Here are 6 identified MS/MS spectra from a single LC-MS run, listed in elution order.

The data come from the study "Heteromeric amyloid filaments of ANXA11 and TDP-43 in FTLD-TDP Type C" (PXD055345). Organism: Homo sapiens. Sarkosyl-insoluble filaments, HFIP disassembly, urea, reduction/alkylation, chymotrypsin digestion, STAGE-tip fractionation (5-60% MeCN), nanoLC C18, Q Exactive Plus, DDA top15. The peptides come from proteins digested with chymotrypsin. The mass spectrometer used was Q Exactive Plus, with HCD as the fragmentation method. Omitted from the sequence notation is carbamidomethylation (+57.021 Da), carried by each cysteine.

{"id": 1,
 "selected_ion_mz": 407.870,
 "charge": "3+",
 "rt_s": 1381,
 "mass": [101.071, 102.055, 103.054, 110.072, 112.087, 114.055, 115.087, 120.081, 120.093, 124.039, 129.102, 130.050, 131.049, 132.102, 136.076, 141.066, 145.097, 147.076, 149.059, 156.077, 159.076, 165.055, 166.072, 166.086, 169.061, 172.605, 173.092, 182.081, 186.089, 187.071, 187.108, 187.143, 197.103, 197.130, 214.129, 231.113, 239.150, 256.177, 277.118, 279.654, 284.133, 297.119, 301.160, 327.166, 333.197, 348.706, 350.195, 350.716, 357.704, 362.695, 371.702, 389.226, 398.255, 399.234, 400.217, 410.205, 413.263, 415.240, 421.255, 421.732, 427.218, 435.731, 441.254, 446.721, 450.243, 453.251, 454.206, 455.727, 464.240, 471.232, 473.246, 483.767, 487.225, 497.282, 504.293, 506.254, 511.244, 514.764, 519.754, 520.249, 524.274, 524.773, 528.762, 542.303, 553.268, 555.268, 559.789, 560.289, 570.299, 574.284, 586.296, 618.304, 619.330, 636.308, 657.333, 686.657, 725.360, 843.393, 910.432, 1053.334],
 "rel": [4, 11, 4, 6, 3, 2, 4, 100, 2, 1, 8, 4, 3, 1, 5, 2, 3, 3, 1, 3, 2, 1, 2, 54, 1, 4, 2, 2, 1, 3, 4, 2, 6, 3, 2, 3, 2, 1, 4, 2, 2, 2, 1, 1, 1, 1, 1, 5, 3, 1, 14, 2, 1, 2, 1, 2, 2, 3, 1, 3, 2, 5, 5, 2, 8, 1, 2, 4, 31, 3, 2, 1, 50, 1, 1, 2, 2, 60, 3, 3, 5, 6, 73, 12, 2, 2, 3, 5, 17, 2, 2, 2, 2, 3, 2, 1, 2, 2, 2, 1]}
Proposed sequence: GRSADVRQGEF (confidence 98%)
Fragment annotation:
* 101.071 = imm Q
* 102.055 = imm E
* 112.087 = imm R-17
* 120.081 = imm F
* 141.066 = SA-18 internal
* 159.076 = SA internal
* 166.086 = y1
* 187.071 = AD internal
* 197.103 = b2-17
* 214.129 = b2
* 256.177 = VR internal
* 277.118 = y2-18
* 284.133 = b3-17
* 301.160 = b3
* 362.695 = b7-18(2+)
* 371.702 = b7(2+)
* 427.218 = b8-17(2+)
* 435.731 = b8(2+)
* 441.254 = VRQG internal
* 455.727 = b9-17(2+)
* 464.240 = b9(2+)
* 471.232 = RQGE internal
* 487.225 = b5
* 519.754 = b10-18(2+)
* 520.249 = b10-17(2+)
* 528.762 = b10(2+)
* 586.296 = b6
* 618.304 = y5-18
* 636.308 = y5

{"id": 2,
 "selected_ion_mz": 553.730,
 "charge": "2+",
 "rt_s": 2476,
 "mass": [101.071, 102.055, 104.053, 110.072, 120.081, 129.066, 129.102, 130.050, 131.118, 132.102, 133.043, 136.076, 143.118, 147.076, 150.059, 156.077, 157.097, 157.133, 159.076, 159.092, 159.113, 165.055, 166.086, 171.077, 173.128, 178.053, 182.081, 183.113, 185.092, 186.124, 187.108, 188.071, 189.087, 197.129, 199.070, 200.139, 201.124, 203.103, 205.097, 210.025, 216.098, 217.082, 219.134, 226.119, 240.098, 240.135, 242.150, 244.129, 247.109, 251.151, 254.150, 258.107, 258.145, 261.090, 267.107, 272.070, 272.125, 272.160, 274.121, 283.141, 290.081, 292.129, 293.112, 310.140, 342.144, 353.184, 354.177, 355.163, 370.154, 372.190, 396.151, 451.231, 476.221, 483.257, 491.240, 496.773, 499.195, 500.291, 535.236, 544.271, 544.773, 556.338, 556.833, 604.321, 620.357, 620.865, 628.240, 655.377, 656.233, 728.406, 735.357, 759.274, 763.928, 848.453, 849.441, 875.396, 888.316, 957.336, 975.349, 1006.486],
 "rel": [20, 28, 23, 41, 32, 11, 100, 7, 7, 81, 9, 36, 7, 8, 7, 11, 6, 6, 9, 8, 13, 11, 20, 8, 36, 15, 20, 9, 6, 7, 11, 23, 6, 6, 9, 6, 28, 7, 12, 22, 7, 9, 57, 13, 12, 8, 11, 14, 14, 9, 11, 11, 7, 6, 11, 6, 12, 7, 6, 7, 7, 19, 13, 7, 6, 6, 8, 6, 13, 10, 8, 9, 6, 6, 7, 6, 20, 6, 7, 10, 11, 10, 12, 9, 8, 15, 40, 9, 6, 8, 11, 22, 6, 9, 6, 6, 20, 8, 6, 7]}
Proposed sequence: MTHEEMESL (confidence 95%)
Fragment annotation:
* 102.055 = imm E
* 104.053 = imm M
* 110.072 = imm H
* 132.102 = y1
* 201.124 = y2-18
* 205.097 = a2
* 219.134 = y2
* 370.154 = b3
* 396.151 = HEE internal
* 499.195 = b4
* 628.240 = b5
* 759.274 = b6
* 888.316 = b7
* 957.336 = b8-18
* 975.349 = b8

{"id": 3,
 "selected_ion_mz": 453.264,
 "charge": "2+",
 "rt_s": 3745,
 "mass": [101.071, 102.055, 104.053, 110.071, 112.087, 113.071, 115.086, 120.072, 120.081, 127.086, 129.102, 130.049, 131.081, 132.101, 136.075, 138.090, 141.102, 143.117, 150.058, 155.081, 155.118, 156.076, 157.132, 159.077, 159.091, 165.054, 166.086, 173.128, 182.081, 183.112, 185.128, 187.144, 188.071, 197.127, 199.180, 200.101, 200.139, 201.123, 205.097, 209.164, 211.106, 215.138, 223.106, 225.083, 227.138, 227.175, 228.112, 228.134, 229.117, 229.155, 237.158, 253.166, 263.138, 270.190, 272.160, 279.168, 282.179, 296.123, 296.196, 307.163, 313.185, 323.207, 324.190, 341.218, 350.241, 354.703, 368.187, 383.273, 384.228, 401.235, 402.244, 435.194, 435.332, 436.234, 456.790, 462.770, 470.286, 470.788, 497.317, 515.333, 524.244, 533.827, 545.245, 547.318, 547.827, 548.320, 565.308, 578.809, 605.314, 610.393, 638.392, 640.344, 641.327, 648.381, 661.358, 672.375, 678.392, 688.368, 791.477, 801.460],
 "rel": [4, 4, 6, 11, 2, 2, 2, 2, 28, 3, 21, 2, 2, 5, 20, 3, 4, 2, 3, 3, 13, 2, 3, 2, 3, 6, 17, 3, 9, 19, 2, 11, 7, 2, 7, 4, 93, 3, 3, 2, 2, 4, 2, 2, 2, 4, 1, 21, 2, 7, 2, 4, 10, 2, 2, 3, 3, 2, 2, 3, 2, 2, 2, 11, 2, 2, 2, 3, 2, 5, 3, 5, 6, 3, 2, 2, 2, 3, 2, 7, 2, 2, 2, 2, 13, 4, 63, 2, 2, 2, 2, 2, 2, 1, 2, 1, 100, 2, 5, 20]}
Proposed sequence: NLLLRNY (confidence 95%)
Fragment annotation:
* 112.087 = imm R-17
* 136.075 = imm Y
* 182.081 = y1
* 199.180 = LL-28 internal
* 200.139 = a2
* 211.106 = b2-17
* 227.175 = LL internal
* 228.134 = b2
* 270.190 = LR internal
* 296.123 = y2
* 323.207 = b3-18
* 324.190 = b3-17
* 341.218 = b3
* 383.273 = LLR internal
* 435.194 = y3-17
* 497.317 = LLRN internal
* 565.308 = y4
* 678.392 = y5
* 791.477 = y6

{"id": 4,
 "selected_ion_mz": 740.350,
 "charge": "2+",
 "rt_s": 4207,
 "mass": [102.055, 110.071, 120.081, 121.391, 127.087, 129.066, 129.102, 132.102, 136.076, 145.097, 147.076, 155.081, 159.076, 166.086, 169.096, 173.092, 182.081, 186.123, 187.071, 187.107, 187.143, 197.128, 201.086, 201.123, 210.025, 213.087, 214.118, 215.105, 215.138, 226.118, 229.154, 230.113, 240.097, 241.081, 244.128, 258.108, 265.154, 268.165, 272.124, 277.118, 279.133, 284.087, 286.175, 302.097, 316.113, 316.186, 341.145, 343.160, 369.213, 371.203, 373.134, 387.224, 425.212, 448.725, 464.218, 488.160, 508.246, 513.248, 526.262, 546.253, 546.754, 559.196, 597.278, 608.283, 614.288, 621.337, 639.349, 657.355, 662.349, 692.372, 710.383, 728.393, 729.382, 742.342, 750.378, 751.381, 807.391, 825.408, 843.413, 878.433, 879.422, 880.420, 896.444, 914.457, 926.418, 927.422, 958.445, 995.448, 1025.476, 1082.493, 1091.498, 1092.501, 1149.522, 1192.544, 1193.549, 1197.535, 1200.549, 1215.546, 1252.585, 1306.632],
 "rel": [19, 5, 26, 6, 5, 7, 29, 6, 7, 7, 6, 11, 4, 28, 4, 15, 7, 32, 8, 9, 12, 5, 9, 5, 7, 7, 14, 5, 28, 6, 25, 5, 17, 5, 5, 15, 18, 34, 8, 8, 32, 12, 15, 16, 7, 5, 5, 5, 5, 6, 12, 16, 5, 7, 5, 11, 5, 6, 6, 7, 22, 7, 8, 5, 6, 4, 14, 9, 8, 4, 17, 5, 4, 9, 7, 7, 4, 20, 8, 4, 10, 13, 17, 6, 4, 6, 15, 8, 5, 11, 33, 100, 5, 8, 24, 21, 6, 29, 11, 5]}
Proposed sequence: EQGKTLADAEGDVF (confidence 99%)
Fragment annotation:
* 102.055 = a1
* 120.081 = imm F
* 166.086 = y1
* 230.113 = a2
* 240.097 = b2-18
* 241.081 = b2-17
* 258.108 = b2
* 265.154 = y2
* 268.165 = TLA-18 internal
* 272.124 = GDV internal
* 284.087 = EGD-18 internal
* 286.175 = TLA internal
* 302.097 = EGD internal
* 316.113 = DAE internal
* 373.134 = DAEG internal
* 425.212 = b4-18
* 448.725 = b9-18(2+)
* 513.248 = b10-18(2+)
* 526.262 = b5-18
* 608.283 = b12(2+)
* 639.349 = b6-18
* 657.355 = b6
* 710.383 = b7-18
* 728.393 = b7
* 825.408 = b8-18
* 843.413 = b8
* 896.444 = b9-18
* 914.457 = b9
* 1197.535 = b12-18
* 1215.546 = b12

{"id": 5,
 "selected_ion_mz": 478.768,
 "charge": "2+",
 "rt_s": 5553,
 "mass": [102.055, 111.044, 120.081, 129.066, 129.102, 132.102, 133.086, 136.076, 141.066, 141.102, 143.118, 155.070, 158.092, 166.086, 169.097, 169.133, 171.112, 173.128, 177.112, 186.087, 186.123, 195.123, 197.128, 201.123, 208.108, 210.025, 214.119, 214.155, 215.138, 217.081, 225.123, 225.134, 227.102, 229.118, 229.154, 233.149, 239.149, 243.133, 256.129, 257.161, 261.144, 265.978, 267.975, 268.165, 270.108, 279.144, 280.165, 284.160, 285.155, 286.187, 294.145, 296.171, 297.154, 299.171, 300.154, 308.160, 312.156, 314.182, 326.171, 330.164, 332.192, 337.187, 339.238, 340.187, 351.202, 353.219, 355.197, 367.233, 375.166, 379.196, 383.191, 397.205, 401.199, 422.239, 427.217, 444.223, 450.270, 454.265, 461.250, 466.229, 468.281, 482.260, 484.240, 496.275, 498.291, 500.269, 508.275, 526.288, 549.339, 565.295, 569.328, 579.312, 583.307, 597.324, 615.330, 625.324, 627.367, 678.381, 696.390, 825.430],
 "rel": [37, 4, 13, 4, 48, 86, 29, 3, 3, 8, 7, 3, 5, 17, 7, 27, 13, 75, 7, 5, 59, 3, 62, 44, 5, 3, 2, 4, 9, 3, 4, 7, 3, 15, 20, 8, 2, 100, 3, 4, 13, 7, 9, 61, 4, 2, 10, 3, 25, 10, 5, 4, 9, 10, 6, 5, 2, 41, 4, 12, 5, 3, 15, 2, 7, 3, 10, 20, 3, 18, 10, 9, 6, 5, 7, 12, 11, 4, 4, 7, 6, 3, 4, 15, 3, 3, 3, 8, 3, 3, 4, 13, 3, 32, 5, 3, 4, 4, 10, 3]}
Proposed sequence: SLEPVAVEL (confidence 98%)
Fragment annotation:
* 102.055 = imm E
* 132.102 = y1
* 173.128 = a2
* 201.123 = b2
* 243.133 = y2-18
* 261.144 = y2
* 268.165 = PVA internal
* 300.154 = AVE internal
* 308.160 = EPV-18 internal
* 312.156 = b3-18
* 326.171 = EPV internal
* 330.164 = b3
* 340.187 = LEP internal
* 367.233 = PVAV internal
* 397.205 = EPVA internal
* 427.217 = b4
* 496.275 = PVAVE internal
* 498.291 = a5
* 508.275 = b5-18
* 526.288 = b5
* 569.328 = a6
* 579.312 = b6-18
* 597.324 = b6
* 627.367 = y6
* 678.381 = b7-18
* 696.390 = b7
* 825.430 = b8

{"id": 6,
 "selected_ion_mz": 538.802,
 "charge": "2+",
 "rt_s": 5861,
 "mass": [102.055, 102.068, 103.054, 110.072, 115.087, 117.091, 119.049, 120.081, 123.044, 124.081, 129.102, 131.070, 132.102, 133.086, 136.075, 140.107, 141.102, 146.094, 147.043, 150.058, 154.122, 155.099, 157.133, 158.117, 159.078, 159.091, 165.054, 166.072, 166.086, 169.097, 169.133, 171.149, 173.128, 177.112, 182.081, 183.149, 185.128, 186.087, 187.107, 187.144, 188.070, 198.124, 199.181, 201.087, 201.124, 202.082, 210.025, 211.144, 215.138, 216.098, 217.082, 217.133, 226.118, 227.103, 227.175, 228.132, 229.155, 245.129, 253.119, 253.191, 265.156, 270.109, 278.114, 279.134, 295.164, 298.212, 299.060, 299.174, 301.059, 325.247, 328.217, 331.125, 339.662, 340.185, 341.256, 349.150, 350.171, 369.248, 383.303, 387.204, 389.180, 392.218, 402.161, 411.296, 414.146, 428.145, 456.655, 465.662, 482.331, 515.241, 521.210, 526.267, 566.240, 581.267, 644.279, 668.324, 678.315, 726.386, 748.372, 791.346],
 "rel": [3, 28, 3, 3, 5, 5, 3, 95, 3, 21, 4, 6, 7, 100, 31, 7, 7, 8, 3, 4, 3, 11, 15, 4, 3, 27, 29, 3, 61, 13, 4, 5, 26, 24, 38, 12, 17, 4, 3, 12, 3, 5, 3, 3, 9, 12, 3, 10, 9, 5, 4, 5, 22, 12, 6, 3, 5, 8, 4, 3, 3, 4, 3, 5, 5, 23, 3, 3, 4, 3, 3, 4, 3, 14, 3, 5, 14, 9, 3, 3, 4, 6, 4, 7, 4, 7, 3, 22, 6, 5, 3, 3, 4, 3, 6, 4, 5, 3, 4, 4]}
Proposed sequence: ALLLANTDVF (confidence 90%)
Fragment annotation:
* 120.081 = imm F
* 157.133 = a2
* 166.086 = y1
* 185.128 = b2
* 265.156 = y2
* 298.212 = b3
* 331.125 = NTD internal
* 383.303 = a4
* 402.161 = ANTD internal
* 411.296 = b4
* 482.331 = b5